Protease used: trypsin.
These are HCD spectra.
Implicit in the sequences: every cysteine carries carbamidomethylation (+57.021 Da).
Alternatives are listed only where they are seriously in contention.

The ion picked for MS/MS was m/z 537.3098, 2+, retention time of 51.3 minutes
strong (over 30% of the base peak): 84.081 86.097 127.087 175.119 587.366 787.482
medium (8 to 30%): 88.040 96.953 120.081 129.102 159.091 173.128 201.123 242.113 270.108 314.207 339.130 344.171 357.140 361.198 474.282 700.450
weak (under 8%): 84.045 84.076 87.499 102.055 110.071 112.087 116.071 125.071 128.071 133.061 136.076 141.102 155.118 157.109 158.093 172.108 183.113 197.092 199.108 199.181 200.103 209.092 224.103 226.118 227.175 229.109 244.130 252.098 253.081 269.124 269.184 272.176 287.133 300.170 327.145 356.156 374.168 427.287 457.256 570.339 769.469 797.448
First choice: DK(+43.01)SIILWR (confidence 0.70); or (+43.01)-DKSIILWR (confidence 0.15)
Same sequence; the site is what is uncertain.
Neutral mass: 1072.605 Da
Ions assigned, assuming the first:
* 787.482 = y6
* 86.097 = imm. L/I
* 587.366 = y4
* 175.119 = y1
* 474.282 = y3
* 270.108 = b2-NH3
* 700.450 = y5
* 201.123 = int SI
* 344.171 = y2-NH3
* 361.198 = y2
* 314.207 = int SII
* 173.128 = int SI-CO
* 88.040 = a1
* 357.140 = b3-NH3
* 159.091 = imm. W
* 457.256 = y3-NH3
* 287.133 = b2
* 227.175 = int II
* 199.181 = int II-CO
* 374.168 = b3
* 356.156 = b3-H2O
* 158.093 = y1-NH3
* 300.170 = int LW
* 157.109 = y1-H2O
* 244.130 = b4^2+
* 570.339 = y4-NH3
* 272.176 = int LW-CO
* 269.124 = b2-H2O
* 769.469 = y6-H2O
* 112.087 = imm. R-NH3
* 183.113 = int SI-H2O